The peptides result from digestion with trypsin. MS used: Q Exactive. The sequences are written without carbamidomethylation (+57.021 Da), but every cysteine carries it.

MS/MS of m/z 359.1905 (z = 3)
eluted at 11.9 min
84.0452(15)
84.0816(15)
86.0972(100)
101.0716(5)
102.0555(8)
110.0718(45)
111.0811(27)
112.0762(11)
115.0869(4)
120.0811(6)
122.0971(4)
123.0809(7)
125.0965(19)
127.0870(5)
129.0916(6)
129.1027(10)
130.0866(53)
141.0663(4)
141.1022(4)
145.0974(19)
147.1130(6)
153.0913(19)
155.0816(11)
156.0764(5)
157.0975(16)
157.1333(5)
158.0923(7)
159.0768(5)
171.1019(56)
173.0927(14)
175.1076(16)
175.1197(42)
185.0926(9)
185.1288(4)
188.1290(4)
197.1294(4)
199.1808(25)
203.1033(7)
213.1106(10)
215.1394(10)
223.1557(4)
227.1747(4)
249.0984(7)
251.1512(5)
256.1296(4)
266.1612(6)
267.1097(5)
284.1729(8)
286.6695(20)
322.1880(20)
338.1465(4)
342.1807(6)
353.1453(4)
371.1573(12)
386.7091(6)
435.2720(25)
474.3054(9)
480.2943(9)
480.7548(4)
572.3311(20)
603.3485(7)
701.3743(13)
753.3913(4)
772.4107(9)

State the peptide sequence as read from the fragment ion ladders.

The neutral mass of the precursor (m/z 359.1905, 3+) is 1074.550 Da.

With water plus a proton (19.018) as the starting point, the y ladder from the C-terminus reads:
y1 175.1197: +156.1019 = R
y2 322.1880: +147.0683 = F
y3 435.2720: +113.0840 = L/I
y4 572.3311: +137.0591 = H
y5 701.3743: +129.0432 = E
y6 772.4107: +71.0364 = A
Taking the last y ion from MH+ leaves 303.15 = tentatively M(+15.99) + R, order unknown

What the steps support is <303.15>AEHLFR; they leave the rest open. Read L as L or I.

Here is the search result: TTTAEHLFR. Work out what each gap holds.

Gap 303.15 -> TTT (303.143)
Calculated mass 1074.546 Da; observed 1074.550 Da.

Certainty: 0.99
Ions assigned: immonium E-H2O (84.0452), immonium L/I (86.0972), immonium E (102.0555), immonium H (110.0718), immonium F (120.0811), internal TA-CO (145.0974), internal TA-H2O (155.0816), y1-NH3 (158.0923), internal TA (173.0927), a2 (175.1076), y1 (175.1197), b2-H2O (185.0926), b2 (203.1033), internal HL-CO (223.1557), internal EH-H2O (249.0984), internal HL (251.1512), internal EH (267.1097), y4²⁺ (286.6695), y2 (322.1880), internal AEH (338.1465), y6²⁺ (386.7091), y3 (435.2720), y4 (572.3311), y5 (701.3743), y6 (772.4107)